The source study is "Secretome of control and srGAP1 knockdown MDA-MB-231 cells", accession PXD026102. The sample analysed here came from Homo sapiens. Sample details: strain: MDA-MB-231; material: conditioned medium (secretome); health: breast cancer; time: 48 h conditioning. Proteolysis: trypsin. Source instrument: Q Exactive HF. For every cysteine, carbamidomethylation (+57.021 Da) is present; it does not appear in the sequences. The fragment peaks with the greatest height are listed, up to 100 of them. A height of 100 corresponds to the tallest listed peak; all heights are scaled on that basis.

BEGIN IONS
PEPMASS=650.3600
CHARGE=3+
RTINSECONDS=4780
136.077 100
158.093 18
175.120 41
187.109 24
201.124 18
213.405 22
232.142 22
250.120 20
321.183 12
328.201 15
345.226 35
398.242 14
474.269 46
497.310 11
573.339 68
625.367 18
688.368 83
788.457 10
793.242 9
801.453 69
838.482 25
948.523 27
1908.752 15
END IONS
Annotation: 136.077 Y immonium, 688.368 y6, 801.453 y7, 573.339 y5, 474.269 y4, 175.120 y1, 345.226 y3, 948.523 y8, 838.482 b8, 232.142 y2, 625.367 b6, 158.093 y1-NH3, 328.201 y3-NH3, 398.242 b3, 497.310 b4
Ranking:
1. (+27.99)-KQIVAGVNYFLDVELGR, probability 90%
PTMs: formylation on the N-terminus; Molecular formula: C89H141N23O26; Backbone bonds with an ion: 12 of 16; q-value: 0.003; From protein: Cystatin-C (CST3, P01034); Protein's organism: Homo sapiens; Stretches of unproven order: K1-I3, A5-G6, V7-N8